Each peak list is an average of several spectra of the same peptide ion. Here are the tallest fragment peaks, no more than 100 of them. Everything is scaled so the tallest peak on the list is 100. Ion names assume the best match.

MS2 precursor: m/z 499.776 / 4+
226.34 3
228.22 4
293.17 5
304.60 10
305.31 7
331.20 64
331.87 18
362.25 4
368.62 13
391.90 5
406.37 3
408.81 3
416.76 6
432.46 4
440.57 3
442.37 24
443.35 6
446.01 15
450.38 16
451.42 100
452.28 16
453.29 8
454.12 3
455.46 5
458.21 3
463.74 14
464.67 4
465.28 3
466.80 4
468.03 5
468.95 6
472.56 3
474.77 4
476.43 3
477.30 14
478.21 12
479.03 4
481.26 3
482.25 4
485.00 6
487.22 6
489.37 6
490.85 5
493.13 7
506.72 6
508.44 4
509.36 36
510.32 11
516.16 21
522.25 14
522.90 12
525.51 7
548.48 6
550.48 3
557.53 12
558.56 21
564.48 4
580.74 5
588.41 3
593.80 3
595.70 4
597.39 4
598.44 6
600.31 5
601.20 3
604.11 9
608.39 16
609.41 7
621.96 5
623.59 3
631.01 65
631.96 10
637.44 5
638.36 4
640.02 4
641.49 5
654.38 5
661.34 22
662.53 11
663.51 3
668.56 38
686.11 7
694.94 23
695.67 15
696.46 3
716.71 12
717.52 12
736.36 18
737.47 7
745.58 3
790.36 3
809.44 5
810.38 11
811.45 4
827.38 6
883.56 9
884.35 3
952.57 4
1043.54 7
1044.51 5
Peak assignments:
451.42  y(1) +K[iTRAQ8plex]
564.48  y(2) +I
661.34  y(3) +P
331.20  y(3)++
477.30  y(5)++ +YE
557.53  y(6)++ +C[Carbamidomethyl]
631.01  y(7)++ +F
694.94  y(8)++ +Q
362.25  b(1) +[iTRAQ8plex]-G
509.36  b(2) +F
608.39  b(3) +V
736.36  b(4) +Q
883.56  b(5) +F
442.37  b(5)++
1043.54  b(6) +C[Carbamidomethyl]
522.25  b(6)++
604.11  b(7)++ +Y
668.56  b(8)++ +E
716.71  b(9)++ +P
452.28  y(1) iso1
510.32  b(2) iso1
609.41  b(3) iso1
662.53  y(3) iso1
737.47  b(4) iso1
1044.51  b(6) iso1
What it could be:
1. [iTRAQ8plex]-GFVQFC[Carbamidomethyl]YEPIK[iTRAQ8plex] [99%]
Chemical formula: C80[13C]14H142N20[15N]2O23S; Share of listed intensity explained: 53%; Bond coverage: 10 of 10; Organism: Arabidopsis thaliana

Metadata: Species: Arabidopsis thaliana. Spectra were acquired by CID fragmentation. MS2 resolution: low (0.5 m/z tolerance).